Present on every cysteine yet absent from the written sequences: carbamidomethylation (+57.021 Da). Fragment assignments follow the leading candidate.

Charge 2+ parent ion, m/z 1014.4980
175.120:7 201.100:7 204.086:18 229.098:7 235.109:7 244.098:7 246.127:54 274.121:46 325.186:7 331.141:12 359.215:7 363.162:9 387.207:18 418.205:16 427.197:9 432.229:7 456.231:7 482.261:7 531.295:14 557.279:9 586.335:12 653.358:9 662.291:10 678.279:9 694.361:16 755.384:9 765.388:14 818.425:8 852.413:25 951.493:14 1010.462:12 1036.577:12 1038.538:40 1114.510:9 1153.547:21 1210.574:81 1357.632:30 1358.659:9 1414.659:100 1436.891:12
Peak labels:
- y1 +R, 175.120
- y3 +QD, 418.205
- y4 +L, 531.295
- y5 +Y, 694.361
- y6 +A, 765.388
- y7 +S, 852.413
- y8 +V, 951.493
- y9 +S, 1038.538
- y10 +D, 1153.547
- y11 +G, 1210.574
- y12 +F, 1357.632
- y13 +G, 1414.659
- b2 +CL, 274.121
- b3 +L, 387.207
- b8, 818.425
- y14-H2O^2, 755.384
- a2, 246.127
- a3, 359.215
- int AY, 235.109
Candidates, best first: {"CLLGGLGFGDSVSAYLQDR": "high"}
Formula: C88H138N24O29S; Precursor error: +1.6 ppm; Matched intensity: 73%; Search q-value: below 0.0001

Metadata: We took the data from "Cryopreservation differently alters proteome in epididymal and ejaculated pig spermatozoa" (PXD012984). Material from Sus scrofa domesticus was analysed. Sperm pellets extracted in urea/thiourea/CHAPS buffer, cleaned by 1D SDS-PAGE, in-gel trypsin digestion; nanoLC C18 180 min gradient on TripleTOF 5600, data-dependent acquisition for the spectral library and SWATH for quantification. Conditions of this sample: material: spermatozoa. The digesting enzyme was trypsin. MS/MS acquired on TripleTOF 5600.